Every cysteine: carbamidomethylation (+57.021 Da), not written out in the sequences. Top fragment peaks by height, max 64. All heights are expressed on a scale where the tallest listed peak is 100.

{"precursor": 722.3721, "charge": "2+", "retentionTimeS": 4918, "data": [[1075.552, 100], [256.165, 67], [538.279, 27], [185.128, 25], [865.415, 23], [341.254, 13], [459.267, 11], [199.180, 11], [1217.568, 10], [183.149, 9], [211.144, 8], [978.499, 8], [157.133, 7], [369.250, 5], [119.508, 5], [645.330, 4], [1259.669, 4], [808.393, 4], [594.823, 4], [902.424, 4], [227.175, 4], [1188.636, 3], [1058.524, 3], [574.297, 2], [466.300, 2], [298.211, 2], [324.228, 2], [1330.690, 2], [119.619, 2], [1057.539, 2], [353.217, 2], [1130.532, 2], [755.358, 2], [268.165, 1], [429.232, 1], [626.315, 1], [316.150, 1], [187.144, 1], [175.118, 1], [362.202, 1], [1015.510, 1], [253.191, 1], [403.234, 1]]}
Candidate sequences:
  IISDIFEYTSQK [probable, 90%]
Formula: C66H102N14O22
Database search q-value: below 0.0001
Measured neutral mass: 1442.730 Da
Peaks accounted for:
- a2, 199.180
- y10, 1217.568
- y7, 902.424
- b2, 227.175
- y9, 1130.532
- y6, 755.358
- b4, 429.232
- y5, 626.315
- y3, 362.202
- y8, 1015.510
Apparently also in the isolation window: IAAIPIGYADGLNR/2 at m/z 722.40, with y1 175.118, b2 185.128, b3 256.165, b4 369.250, y4 459.267, b5 466.300, y5 574.297, y6 645.330, y7 808.393, y8 865.415, y9 978.499, y10 1075.552, y11 1188.636, y12 1259.669

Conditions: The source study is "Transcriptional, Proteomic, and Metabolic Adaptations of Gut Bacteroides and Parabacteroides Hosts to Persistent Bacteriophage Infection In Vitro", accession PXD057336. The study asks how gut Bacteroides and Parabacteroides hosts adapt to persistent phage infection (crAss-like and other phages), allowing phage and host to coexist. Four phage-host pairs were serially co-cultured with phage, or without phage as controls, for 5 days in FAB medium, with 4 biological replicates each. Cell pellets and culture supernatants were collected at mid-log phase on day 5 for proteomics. The proteins underwent trypsin digestion. These are HCD spectra acquired on Orbitrap Exploris 480.